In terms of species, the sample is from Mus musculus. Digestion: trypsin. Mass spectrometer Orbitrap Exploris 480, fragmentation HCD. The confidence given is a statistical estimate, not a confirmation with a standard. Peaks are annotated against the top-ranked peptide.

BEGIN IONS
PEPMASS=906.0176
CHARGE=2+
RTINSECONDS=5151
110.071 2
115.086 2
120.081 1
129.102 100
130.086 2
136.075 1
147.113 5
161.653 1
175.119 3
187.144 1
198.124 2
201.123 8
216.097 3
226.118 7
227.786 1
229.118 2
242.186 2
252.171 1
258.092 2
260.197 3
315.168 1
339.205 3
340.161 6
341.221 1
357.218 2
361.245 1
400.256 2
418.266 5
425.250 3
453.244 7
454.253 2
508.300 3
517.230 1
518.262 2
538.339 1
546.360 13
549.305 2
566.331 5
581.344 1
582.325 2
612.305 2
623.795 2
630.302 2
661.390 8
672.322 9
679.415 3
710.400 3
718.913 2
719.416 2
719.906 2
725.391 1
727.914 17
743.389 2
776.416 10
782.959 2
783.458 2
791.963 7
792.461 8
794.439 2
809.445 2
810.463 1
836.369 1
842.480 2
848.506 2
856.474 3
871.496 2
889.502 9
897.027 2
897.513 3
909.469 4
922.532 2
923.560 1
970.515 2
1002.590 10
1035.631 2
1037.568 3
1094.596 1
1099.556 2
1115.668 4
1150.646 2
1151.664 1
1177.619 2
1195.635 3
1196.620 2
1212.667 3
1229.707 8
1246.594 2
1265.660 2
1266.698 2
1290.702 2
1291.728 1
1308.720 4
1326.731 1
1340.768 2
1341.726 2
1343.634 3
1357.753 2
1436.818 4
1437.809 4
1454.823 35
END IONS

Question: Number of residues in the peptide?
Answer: Residue count: 16.

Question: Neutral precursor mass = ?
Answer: It is 1810.021 Da, since (m/z − 1.00728) × 2 gives that value.

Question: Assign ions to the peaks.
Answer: [(129.102, "y1-H2O"), (130.086, "y1-NH3"), (147.113, "y1"), (198.124, "int(PQ-CO)"), (201.123, "a2"), (226.118, "int(PQ)"), (229.118, "b2"), (242.186, "y2-H2O"), (260.197, "y2"), (339.205, "b3-H2O"), (340.161, "int(PQN)"), (341.221, "int(NLL)"), (357.218, "b3"), (361.245, "y3"), (400.256, "y4-H2O"), (418.266, "y4"), (453.244, "int(PQNL)"), (546.360, "y5"), (566.331, "int(PQNLL)"), (582.325, "b5"), (661.390, "y6"), (679.415, "int(PQNLLI)"), (718.913, "y13-H2O^2"), (719.416, "y13-H2O^2 13C"), (727.914, "y13^2"), (776.416, "y7"), (782.959, "y14-H2O^2"), (783.458, "y14-NH3^2"), (791.963, "y14^2"), (792.461, "y14^2 13C"), (809.445, "b7"), (848.506, "y15^2"), (871.496, "y8-H2O"), (889.502, "y8"), (897.513, "precursor-NH3^2"), (922.532, "b8"), (1002.590, "y9"), (1035.631, "b9"), (1115.668, "y10"), (1150.646, "b10"), (1229.707, "y11"), (1265.660, "b11"), (1436.818, "y13-H2O"), (1437.809, "y13-NH3"), (1454.823, "y13")]

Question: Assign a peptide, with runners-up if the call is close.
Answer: DLKPQNLLIDDKGTIK
Match confidence: near certain

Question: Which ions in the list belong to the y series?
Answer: y1, y2, y3, y4, y5, y6, y7, y8, y9, y10, y11, y13, y14 and y15.